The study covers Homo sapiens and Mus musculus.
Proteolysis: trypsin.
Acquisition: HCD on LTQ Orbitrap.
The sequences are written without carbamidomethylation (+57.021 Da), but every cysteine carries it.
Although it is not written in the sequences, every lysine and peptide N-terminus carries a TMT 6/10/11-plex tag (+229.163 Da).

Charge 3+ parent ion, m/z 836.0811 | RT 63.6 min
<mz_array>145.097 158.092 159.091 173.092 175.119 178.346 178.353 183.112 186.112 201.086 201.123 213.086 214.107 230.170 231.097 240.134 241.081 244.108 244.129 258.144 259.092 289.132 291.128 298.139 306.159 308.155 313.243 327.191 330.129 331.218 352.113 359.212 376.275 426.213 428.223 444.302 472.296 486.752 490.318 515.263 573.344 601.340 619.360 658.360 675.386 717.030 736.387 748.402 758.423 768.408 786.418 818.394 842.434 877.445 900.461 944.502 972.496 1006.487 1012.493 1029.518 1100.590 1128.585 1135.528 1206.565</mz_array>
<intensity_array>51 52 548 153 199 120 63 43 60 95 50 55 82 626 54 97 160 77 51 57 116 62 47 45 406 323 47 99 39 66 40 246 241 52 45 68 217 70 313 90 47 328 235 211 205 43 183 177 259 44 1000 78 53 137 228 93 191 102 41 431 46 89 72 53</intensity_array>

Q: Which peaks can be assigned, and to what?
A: 376.275 = y1+ +K, 490.318 = y2+ +N, 619.360 = y3+ +E, 748.402 = y4+ +E, 877.445 = y5+ +E, 1006.487 = y6+ +E, 1135.528 = y7+ +E, 1206.565 = y8+ +A, 359.212 = b1+ +E, 472.296 = b2+ +I, 601.340 = b3+ +E, 658.360 = b4+ +G, 786.418 = b5+ +Q, 972.496 = b6+ +W, 1029.518 = b7+ +G, 1128.585 = b8+ +V, 768.408 = b5-H2O+, 1012.493 = b7-NH3+, 331.218 = a1+, 444.302 = a2+, 573.344 = a3+, 758.423 = a5+, 944.502 = a6+, 1100.590 = a8+, 145.097 = internal-TA-CO, 173.092 = internal-TA, 183.112 = internal-VT-H2O, 201.086 = internal-AE, 201.123 = internal-VT, 231.097 = internal-EE-CO, 240.134 = internal-GVT-H2O, 241.081 = internal-EE-H2O, 244.108 = internal-WG, 244.129 = internal-TAA, 258.144 = internal-GVT, 259.092 = internal-EE, 330.129 = internal-AEE, 159.091 = imm(W), 230.170 = whole tag

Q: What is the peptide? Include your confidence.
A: EIEGQWGVTAAEEEEENK
Estimated confidence: 99%

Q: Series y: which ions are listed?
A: y1, y2, y3, y4, y5, y6, y7 and y8.

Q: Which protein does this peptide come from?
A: Gamma-tubulin complex component 3 (TUBGCP3, Q96CW5, Homo sapiens), residues 814 to 831 (shared; other genes: 1).

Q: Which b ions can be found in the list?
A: b1, b2, b3, b4, b5, b6, b7 and b8.

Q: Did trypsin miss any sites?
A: Missed sites: 0.